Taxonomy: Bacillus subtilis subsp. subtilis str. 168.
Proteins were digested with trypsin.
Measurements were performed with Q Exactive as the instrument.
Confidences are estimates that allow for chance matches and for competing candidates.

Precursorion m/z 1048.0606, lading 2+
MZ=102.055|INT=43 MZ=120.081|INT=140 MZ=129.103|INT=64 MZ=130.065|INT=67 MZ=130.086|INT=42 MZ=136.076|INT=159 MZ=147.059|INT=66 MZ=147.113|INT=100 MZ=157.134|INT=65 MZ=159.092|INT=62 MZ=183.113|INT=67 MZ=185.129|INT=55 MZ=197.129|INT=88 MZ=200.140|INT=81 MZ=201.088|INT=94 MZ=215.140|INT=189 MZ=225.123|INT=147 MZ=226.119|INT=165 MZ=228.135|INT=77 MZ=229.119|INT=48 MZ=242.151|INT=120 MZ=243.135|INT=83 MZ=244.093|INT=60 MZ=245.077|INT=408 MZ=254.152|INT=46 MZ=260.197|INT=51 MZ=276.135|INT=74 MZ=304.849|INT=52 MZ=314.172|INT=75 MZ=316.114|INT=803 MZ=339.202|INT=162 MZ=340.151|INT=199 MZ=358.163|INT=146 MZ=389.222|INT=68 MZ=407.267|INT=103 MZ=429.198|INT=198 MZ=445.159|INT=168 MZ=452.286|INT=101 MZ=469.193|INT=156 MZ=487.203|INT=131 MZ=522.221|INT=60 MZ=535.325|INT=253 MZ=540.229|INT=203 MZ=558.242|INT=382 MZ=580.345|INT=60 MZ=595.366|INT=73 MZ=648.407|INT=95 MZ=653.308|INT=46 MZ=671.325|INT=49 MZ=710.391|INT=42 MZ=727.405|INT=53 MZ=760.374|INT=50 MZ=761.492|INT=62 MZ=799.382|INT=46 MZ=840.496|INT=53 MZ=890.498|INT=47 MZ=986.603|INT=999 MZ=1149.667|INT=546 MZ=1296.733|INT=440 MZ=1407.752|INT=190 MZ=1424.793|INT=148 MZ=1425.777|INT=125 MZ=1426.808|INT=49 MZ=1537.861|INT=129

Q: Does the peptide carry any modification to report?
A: No, nothing to report.

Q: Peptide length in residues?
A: A total of 17 residues.

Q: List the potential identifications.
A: EIDEAIQFYPQLIQFLK (near certain)

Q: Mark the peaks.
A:
y1 147.11
y2 260.20
y3 407.27
y4 535.33
y5 648.41
y6 761.49
y8 986.60
y9 1149.67
y10 1296.73
y11 1424.79
b2 243.14
b3 358.16
b4 487.20
b5 558.24
b6 671.33
b7 799.38
y1-H2O 129.10
y1-NH3 130.09
b2-H2O 225.12
b3-H2O 340.15
b4-H2O 469.19
b5-H2O 540.23
b6-H2O 653.31
a1 102.06
a2 215.14
int. AI-CO 157.13
int. AI 185.13
int. EA 201.09
int. PQ 226.12
int. ID 229.12
int. IQ 242.15
int. DE 245.08
int. QF 276.14
int. EAI 314.17
int. DEA 316.11
int. PQL 339.20
int. IDEA 429.20
int. PQLI 452.29
int. PQLIQ 580.35
imm(F) 120.08
imm(Y) 136.08

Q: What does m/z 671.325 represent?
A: m/z 671.325 is assigned as b6, that is, the first 6 residues (EIDEAI), charge 1+.

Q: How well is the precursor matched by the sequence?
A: m/z (calc) = 1048.0591; error = +1.4 ppm.

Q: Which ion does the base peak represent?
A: The peak at m/z 986.603 is assigned to y8, which represents the last 8 residues (PQLIQFLK), charge 1+.

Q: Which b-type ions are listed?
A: b2, b3, b4, b5, b6 and b7.